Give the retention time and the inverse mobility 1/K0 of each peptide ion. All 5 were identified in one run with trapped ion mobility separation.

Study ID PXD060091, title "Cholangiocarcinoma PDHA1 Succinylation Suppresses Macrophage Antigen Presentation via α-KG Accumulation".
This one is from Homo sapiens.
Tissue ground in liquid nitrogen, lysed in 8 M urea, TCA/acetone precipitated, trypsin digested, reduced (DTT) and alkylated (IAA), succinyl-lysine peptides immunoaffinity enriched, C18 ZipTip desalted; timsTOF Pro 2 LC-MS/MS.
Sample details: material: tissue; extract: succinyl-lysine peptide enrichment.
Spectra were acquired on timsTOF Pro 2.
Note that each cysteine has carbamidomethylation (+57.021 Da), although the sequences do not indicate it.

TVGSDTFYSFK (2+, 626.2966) RT 30.7 min; 1/K0 = 0.907
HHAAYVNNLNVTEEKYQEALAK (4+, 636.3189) RT 23.9 min; 1/K0 = 0.940
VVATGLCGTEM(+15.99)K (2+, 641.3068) RT 12.9 min; 1/K0 = 0.917
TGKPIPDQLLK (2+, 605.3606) RT 21.9 min; 1/K0 = 0.924
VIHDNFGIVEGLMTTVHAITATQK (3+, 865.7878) RT 57.1 min; 1/K0 = 1.131